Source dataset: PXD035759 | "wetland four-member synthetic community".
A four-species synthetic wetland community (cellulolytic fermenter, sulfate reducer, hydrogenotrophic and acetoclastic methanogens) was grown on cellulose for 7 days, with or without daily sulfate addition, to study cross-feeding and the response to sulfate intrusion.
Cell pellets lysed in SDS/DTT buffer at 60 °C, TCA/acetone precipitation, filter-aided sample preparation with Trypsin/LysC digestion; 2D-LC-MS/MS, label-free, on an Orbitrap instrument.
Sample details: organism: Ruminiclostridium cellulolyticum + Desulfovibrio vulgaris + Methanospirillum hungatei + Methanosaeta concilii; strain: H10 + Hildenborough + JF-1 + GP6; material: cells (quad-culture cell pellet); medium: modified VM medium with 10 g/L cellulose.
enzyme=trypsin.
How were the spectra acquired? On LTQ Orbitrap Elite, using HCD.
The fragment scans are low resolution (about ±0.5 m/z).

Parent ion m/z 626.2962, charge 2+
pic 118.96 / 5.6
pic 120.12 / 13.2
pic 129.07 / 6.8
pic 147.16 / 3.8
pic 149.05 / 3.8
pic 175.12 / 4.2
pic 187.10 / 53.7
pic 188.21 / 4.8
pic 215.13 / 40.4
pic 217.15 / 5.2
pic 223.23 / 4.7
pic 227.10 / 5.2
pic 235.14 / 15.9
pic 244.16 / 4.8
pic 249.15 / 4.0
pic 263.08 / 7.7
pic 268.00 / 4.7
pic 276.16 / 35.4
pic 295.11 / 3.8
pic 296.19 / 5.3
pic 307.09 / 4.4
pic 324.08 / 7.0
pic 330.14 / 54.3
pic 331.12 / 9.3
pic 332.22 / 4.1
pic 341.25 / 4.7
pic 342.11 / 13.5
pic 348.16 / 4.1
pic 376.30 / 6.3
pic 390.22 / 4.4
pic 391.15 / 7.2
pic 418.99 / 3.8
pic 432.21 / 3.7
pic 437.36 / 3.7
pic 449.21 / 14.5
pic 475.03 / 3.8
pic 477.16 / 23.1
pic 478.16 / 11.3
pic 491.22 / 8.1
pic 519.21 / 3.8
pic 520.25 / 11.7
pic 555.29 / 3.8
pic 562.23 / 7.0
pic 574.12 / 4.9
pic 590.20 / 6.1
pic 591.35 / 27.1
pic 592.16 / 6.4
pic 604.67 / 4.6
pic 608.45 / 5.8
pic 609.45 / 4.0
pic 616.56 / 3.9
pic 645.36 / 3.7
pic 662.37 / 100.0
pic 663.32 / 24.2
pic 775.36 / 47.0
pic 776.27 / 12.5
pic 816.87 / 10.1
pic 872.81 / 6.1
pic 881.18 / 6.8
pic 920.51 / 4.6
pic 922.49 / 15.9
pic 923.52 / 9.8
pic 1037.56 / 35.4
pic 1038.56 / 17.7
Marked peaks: y1 +R at 175.12, y2 +T at 276.16, y3 +D at 391.15, y4 +E at 520.25, y5 +A at 591.35, y5++ at 296.19, y6 +A at 662.37, y7 +I at 775.36, y8 +F at 922.49, y9 +D at 1037.56, b2 +DV at 215.13, b3 +D at 330.14, b4 +F at 477.16, b5 +I at 590.20, y6-NH3 at 645.36, a2 at 187.10, a4 at 449.21, F immonium at 120.12, y5 isotope at 592.16, y6 isotope at 663.32, y7 isotope at 776.27, y8 isotope at 923.52, y9 isotope at 1038.56
Leading candidate: DVDFIAAEDTR
P(correct): 0.99
Could also be: -
Mods: none
Theoretical neutral mass: 1250.5779 Da
Matched intensity: 70%
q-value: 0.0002
Taxon: Ruminiclostridium cellulolyticum
Stretches of unproven order: D1-V2